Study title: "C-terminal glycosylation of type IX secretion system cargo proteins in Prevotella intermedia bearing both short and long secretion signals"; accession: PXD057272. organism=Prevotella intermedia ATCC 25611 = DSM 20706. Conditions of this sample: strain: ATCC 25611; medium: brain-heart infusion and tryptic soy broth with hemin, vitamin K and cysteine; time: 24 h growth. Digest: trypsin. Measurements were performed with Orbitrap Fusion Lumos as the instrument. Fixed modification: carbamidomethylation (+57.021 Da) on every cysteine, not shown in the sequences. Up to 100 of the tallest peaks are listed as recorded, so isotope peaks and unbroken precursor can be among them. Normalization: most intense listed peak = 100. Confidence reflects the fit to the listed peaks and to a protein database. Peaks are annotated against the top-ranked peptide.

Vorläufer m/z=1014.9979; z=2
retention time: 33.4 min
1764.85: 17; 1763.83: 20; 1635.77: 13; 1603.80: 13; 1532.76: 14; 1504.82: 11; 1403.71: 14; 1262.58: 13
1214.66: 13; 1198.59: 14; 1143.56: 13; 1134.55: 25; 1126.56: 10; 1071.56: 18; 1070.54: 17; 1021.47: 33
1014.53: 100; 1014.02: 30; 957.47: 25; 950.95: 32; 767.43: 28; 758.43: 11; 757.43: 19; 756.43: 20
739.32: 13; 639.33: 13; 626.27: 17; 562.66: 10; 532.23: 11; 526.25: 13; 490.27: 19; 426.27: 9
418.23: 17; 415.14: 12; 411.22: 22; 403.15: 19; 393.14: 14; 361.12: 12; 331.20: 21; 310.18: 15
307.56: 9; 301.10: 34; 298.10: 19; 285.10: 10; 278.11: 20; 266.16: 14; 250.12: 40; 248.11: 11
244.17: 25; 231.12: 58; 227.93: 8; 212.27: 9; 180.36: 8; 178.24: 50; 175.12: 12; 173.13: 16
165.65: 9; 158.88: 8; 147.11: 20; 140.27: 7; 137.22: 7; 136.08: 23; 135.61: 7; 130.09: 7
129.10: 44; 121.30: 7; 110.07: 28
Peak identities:
ion	m/z
y1	147.11
y2	310.18
y3	411.22
y4	526.25
y5	639.33
y6	767.43
y9	1143.56
y11	1403.71
y12	1532.76
y13	1603.80
y14	1763.83
y15++	950.95
b2	266.16
b5	626.27
b10	1262.58
y1-H2O	129.10
y1-NH3	130.09
int(CAE)	361.12
imm. H	110.07
imm. Y	136.08
Candidates, best first:
1) KHCAEFLNFDKLDTYK - confident
Mods: only the fixed ones; Neutral mass: 2027.981 Da; Residues whose order the peaks leave open: F6-L7, N8-D10
Probable second peptide in the scan: NYDGSDIQLNENM(+15.99)VSSPK (2+), giving y2 244.17, b2 278.11, y3 331.20, b3 393.14, y4 418.23, y9 1021.47, y10 1134.55